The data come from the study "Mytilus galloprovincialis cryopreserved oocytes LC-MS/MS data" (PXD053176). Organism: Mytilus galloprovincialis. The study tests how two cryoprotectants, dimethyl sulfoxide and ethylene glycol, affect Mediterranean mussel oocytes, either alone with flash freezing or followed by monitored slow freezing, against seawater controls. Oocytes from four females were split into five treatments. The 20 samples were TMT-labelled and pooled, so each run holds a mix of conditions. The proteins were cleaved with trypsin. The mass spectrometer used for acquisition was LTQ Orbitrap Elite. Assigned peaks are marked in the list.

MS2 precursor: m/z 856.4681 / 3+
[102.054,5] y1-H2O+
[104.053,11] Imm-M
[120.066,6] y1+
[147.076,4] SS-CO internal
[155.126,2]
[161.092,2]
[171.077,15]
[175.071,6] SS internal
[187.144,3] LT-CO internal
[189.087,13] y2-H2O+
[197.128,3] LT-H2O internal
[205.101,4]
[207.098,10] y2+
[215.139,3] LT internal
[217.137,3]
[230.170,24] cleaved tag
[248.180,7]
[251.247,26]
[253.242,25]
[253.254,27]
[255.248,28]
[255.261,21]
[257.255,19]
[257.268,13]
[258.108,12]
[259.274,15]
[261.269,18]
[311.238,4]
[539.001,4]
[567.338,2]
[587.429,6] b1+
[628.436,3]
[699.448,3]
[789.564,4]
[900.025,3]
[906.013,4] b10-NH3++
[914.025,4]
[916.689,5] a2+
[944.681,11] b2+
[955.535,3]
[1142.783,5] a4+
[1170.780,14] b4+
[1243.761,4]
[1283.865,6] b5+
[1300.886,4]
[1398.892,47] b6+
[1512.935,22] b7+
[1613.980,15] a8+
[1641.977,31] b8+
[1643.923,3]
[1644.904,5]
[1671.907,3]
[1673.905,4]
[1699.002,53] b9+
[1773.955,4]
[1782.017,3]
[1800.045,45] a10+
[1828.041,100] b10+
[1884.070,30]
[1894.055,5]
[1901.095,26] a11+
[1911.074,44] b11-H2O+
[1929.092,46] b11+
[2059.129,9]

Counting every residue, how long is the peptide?
17 residues long.

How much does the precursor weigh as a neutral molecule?
That works out to 2566.382 Da: (m/z − 1.00728) × 3.

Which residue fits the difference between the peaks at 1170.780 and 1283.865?
A gap of 113.085 fits leucine or isoleucine (L/I), residue mass 113.084.

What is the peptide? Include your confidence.
(tmt)-K(tmt)K(tmt)PELDNEGETMLTSST - 0.99

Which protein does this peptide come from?
Uncharacterized protein (MGAL_10B073263, A0A8B6BVY1), residues 192 to 208.

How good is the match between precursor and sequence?
The calculated value is m/z 856.4662, and the resulting error is +2.2 ppm.

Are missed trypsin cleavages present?
1 altogether: after K1.

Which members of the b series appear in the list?
b1, b2, b4, b5, b6, b7, b8, b9, b10 and b11.